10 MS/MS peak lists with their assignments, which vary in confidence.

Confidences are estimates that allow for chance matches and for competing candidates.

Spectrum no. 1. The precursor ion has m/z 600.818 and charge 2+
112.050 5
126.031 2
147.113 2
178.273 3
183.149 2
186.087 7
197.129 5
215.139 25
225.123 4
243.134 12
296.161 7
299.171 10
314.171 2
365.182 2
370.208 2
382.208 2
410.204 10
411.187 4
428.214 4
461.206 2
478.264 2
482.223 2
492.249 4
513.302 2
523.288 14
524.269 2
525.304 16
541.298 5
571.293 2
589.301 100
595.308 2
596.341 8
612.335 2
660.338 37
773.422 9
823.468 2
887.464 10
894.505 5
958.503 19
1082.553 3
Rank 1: EIANLAPPTM[Oxidation]K
Conf.: 0.99
Modifications: oxidation on M10
Elemental formula: C52H89N13O17S
Backbone bonds with an ion: 7 of 10
Taxon: Exaiptasia diaphana
Observed mass: 1199.621 Da
Peak identities: y1 = 147.11, int AN = 186.09, a2 = 215.14, b2-H2O = 225.12, b2 = 243.13, b3-H2O = 296.16, int IAN = 299.17, b3 = 314.17, int ANLA = 370.21, b4-H2O = 410.20, b4-NH3 = 411.19, b4 = 428.21, y4 = 492.25, a5 = 513.30, b5-H2O = 523.29, b5-NH3 = 524.27, y5-CH4SO = 525.30, b5 = 541.30, y5-H2O = 571.29, y5 = 589.30, b6-NH3 = 595.31, y6-CH4SO = 596.34, b6 = 612.34, y6 = 660.34, y7 = 773.42, y8-CH4SO = 823.47, y8 = 887.46, y9-CH4SO = 894.51, y9 = 958.50

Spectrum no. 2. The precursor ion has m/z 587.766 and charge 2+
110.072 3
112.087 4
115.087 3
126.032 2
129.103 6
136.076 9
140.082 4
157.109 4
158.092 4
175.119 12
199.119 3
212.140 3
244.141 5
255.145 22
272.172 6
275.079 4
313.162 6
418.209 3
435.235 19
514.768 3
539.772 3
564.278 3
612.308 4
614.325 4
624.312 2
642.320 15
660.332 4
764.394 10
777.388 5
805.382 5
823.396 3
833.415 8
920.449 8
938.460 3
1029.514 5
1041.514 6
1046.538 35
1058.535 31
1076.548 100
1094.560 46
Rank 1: RSS[Phospho]SLEYPR
Conf.: 0.95
Modifications: phosphorylation on S3
Elemental formula: C46H76N15O19P
Backbone bonds with an ion: 6 of 8
Observed mass: 1173.517 Da
Peak identities: imm. R-NH3 = 112.09, imm. Y = 136.08, y1-H2O = 157.11, y1-NH3 = 158.09, y1 = 175.12, b2 = 244.14, y2-NH3 = 255.15, y2 = 272.17, b3-H3PO4 = 313.16, y3-NH3 = 418.21, y3 = 435.24, y4 = 564.28, b6-H3PO4 = 642.32, y5-NH3 = 660.33, y6 = 764.39, b7-H3PO4 = 805.38, y7-H3PO4 = 833.42, y8-H3PO4 = 920.45

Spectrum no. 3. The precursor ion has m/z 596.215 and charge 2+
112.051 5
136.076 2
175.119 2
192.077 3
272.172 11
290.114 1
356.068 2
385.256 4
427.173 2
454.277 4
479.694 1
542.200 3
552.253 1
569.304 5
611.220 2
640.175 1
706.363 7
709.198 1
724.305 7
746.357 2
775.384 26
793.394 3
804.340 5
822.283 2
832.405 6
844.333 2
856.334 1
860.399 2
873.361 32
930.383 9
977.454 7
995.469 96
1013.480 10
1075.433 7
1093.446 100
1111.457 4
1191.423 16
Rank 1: YGS[Phospho]HDS[Phospho]LPR
Conf.: 0.99
Modifications: phosphorylation on S3 and phosphorylation on S6
Elemental formula: C44H68N14O21P2
Backbone bonds with an ion: 5 of 8
Taxon: Exaiptasia diaphana
Observed mass: 1190.415 Da
Peak identities: imm. Y = 136.08, y1 = 175.12, y2 = 272.17, b3-H3PO4 = 290.11, y3 = 385.26, b4-H3PO4 = 427.17, y4-H3PO4 = 454.28, b5-H3PO4 = 542.20, y4 = 552.25, y5-H3PO4 = 569.30, b5 = 640.18, y6-H3PO4 = 706.36, b6-H3PO4 = 709.20, y6 = 804.34, b7-H3PO4 = 822.28, y7-H3PO4 = 873.36, y8-H3PO4 = 930.38, prec = 1191.42

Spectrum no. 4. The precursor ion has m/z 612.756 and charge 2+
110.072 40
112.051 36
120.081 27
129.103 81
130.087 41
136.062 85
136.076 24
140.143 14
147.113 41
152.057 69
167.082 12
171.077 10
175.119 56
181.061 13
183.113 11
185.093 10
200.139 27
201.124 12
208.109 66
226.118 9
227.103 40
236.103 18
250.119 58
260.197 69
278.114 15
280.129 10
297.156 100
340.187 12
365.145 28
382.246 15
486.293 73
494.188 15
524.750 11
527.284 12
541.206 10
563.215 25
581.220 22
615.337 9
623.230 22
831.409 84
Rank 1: [Acetyl]-SS[Phospho]PSEEPELK
Conf.: 0.65
Next best: [Acetyl]-S[Phospho]SPSEEPELK (confidence 0.30)
Observed mass: 1223.497 Da
Peak identities, taking the likeliest candidate: y1-H2O = 129.10, y1-NH3 = 130.09, y1 = 147.11, y2 = 260.20, int PEL = 340.19, y4 = 486.29, y5 = 615.34, y7 = 831.41

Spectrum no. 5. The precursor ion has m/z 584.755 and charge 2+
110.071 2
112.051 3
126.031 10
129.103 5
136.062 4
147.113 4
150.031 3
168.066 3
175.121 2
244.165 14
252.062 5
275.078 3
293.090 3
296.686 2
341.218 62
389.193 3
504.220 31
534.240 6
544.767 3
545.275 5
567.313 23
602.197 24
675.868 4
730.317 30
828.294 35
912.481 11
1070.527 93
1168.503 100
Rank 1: RYS[Phospho]DPEPPK
Conf.: 0.99
Modifications: phosphorylation on S3
Elemental formula: C48H74N13O19P
Backbone bonds with an ion: 4 of 8
Taxon: Exaiptasia diaphana
Observed mass: 1167.495 Da
Peak identities: y1-H2O = 129.10, y1 = 147.11, y2 = 244.17, b4-NH3(2+) = 293.09, y3 = 341.22, b3-H3PO4 = 389.19, b4-H3PO4 = 504.22, y5 = 567.31, b4 = 602.20, b6-H3PO4 = 730.32, b6 = 828.29, prec = 1168.50

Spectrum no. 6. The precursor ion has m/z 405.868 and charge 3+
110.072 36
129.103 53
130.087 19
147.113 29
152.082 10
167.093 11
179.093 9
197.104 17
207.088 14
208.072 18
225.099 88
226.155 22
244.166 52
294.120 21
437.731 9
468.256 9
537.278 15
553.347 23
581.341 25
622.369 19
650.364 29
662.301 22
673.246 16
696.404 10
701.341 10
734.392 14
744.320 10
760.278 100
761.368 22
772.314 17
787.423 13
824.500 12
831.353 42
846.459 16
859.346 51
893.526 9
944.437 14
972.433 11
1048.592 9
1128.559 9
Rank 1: SHS[Phospho]PDRVIPK
Conf.: 0.98
Modifications: phosphorylation on S3
Elemental formula: C49H83N16O18P
Backbone bonds with an ion: 7 of 9
Observed mass: 1214.582 Da
Peak identities: imm. H = 110.07, y1-H2O = 129.10, y1-NH3 = 130.09, y1 = 147.11, a2 = 197.10, b2-H2O = 207.09, b2 = 225.10, y2-H2O = 226.16, y2 = 244.17, b3-H3PO4 = 294.12, b8-H3PO4(2+) = 437.73, int PDRV = 468.26, int PDRVI = 581.34, b6-H3PO4 = 662.30, b6 = 760.28, b7-H3PO4 = 761.37, y7 = 824.50, a7 = 831.35, b7 = 859.35, y8-H3PO4 = 893.53, a8 = 944.44, b8 = 972.43, y9 = 1128.56

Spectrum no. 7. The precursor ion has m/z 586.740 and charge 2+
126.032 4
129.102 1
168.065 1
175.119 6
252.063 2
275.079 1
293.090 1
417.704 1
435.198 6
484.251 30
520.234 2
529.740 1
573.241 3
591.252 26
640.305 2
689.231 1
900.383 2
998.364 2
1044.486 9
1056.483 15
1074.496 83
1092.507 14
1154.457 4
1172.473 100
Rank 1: RYDSS[Phospho]PPDR
Conf.: 0.65
Next best: RYDS[Phospho]SPPDR (confidence 0.25)
Taxon: Exaiptasia diaphana
Observed mass: 1171.465 Da
Peak identities, taking the likeliest candidate: y1 = 175.12, b3 = 435.20, y4 = 484.25, b5-H3PO4 = 591.25, y6-H3PO4 = 640.31, b5 = 689.23, b8-H3PO4 = 900.38, b8 = 998.36, prec = 1172.47

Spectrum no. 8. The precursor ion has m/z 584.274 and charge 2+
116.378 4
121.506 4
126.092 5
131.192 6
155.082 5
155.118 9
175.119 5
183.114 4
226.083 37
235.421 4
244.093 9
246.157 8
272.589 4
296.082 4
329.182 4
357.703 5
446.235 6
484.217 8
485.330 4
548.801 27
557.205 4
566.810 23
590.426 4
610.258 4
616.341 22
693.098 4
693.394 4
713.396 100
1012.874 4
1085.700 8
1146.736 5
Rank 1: SS[Phospho]SLPGIAEAR
Conf.: 0.35
Next best: SSS[Phospho]LPGIAEAR (confidence 0.30); S[Phospho]SSLPGIAEAR (confidence 0.30)
Taxon: Exaiptasia diaphana
Observed mass: 1166.533 Da
Peak identities, taking the likeliest candidate: int PG = 155.08, y1 = 175.12, b3-H3PO4 = 244.09, y2 = 246.16, y4 = 446.24, y6 = 616.34, y7 = 713.40

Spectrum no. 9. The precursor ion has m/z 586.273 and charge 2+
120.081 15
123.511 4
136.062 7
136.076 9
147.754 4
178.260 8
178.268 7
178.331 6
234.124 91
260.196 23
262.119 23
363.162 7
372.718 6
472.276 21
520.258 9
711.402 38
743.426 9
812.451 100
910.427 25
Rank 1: NFTGS[Phospho]LPDLK
Conf.: 0.90
Modifications: phosphorylation on S5
Elemental formula: C49H79N12O19P
Backbone bonds with an ion: 4 of 9
Taxon: Exaiptasia diaphana
Observed mass: 1170.531 Da
Peak identities: imm. F = 120.08, a2 = 234.12, y2 = 260.20, b2 = 262.12, b3 = 363.16, y4 = 472.28, y7-H3PO4 = 711.40, y8-H3PO4 = 812.45, y8 = 910.43

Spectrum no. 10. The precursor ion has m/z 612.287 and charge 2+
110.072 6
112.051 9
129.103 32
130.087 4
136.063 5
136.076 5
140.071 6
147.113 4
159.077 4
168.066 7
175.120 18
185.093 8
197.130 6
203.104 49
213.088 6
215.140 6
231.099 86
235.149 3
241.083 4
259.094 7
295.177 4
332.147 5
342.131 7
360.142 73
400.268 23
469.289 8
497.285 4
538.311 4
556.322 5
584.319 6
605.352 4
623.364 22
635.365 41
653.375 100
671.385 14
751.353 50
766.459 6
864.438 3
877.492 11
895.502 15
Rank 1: TEEIPSS[Phospho]PKR
Conf.: 0.98
Modifications: phosphorylation on S7
Elemental formula: C48H83N14O21P
Backbone bonds with an ion: 5 of 9
Taxon: Exaiptasia diaphana
Observed mass: 1222.559 Da
Peak identities: y1 = 175.12, int PS = 185.09, a2 = 203.10, b2-H2O = 213.09, b2 = 231.10, int EE-H2O = 241.08, int EE = 259.09, a3 = 332.15, b3-H2O = 342.13, b3 = 360.14, y3 = 400.27, y4-H3PO4 = 469.29, y5-H3PO4 = 556.32, y6-H3PO4 = 653.38, y6 = 751.35, y7-H3PO4 = 766.46, y7 = 864.44, y8-H3PO4 = 895.50

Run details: Species: Exaiptasia diaphana. Urea lysis, FASP trypsin/Lys-C digestion, high pH reversed-phase fractionation, TiO2 phosphopeptide enrichment, nanoLC on C18 with Q Exactive HF (DDA) or Orbitrap Fusion Lumos (DIA). Recorded for this sample: material: whole anemones; extract: TiO2 phosphopeptide enrichment after high pH fractionation. Peptides were produced with trypsin as the protease. Peaks come from MaxQuant's processed lists, in which most multiply charged fragments are given as 1+.